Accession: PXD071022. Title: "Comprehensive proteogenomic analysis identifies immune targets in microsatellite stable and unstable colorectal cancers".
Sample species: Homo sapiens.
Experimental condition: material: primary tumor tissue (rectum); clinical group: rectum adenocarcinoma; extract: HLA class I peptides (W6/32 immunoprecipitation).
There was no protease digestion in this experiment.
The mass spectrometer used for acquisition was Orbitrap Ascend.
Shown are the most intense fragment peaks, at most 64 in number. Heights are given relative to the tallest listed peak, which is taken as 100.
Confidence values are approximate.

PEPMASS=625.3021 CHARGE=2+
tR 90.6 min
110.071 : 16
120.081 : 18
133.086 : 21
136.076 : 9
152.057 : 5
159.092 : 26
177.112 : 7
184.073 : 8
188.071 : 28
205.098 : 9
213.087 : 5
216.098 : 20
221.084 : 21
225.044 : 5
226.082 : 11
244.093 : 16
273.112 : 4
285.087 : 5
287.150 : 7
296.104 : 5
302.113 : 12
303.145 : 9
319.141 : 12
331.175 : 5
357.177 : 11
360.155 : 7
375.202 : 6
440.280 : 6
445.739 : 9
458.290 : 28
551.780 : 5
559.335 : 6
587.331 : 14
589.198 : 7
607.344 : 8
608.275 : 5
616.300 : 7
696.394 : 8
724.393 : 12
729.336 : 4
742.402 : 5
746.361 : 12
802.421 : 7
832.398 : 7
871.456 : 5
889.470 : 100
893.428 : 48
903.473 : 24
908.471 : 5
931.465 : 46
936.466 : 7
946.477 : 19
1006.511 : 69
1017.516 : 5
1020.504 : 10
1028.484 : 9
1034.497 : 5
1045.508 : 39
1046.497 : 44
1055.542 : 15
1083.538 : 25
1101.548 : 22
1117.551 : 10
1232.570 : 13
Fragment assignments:
- immonium F, 120.08
- immonium W, 159.09
- y1, 205.10
- a2, 216.10
- b2-H2O, 226.08
- b2, 244.09
- y2-NH3, 302.11
- y2, 319.14
- b3, 357.18
- precursor-H2O^2, 616.30
- y6-NH3, 729.34
- y6, 746.36
- b7, 832.40
- y7, 893.43
- a8, 903.47
- b8, 931.47
- y8, 1006.51
- a9, 1017.52
- b9-NH3, 1028.48
- b9, 1045.51
- y9-H2O, 1117.55
Likeliest peptide: NELFRDGVNW (confidence 0.99)
Molecular formula: C56H80N16O17 | Matched intensity: 42% | Backbone bonds with an ion: 6 of 9 | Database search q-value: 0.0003 | Source protein: Bcl-2-like protein 1 (BCL2L1, Q07817) | Position in protein: 128-137 | Order not shown by the fragments: N1-E2, R5-G7